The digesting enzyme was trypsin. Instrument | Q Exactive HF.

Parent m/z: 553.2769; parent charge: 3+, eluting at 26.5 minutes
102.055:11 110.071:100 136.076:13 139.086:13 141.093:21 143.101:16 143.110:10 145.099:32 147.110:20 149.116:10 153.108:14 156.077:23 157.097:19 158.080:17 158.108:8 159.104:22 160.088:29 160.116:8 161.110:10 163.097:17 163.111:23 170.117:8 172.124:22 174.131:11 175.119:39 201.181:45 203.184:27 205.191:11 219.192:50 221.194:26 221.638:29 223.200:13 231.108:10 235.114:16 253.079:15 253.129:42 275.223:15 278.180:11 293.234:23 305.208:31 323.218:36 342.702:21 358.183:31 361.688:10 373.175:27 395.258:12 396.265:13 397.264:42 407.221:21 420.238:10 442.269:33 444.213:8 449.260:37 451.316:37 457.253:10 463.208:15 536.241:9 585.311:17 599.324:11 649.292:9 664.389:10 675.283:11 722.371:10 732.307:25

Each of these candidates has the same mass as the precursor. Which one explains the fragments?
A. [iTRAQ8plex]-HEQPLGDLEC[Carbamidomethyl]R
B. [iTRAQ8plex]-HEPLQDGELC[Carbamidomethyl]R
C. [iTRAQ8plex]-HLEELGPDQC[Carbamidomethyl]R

C. Looking at matched b and y ions, we get 3 for A, 3 for B and 9 for C.

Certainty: 0.99
Marked peaks:
  102.055 Imm-E
  110.071 Imm-H
  175.119 y1
  221.638 b1^2
  278.180 b2^2
  342.702 b3^2
  407.221 b4^2
  442.269 b1
  463.208 y3
  675.283 y5
  732.307 y6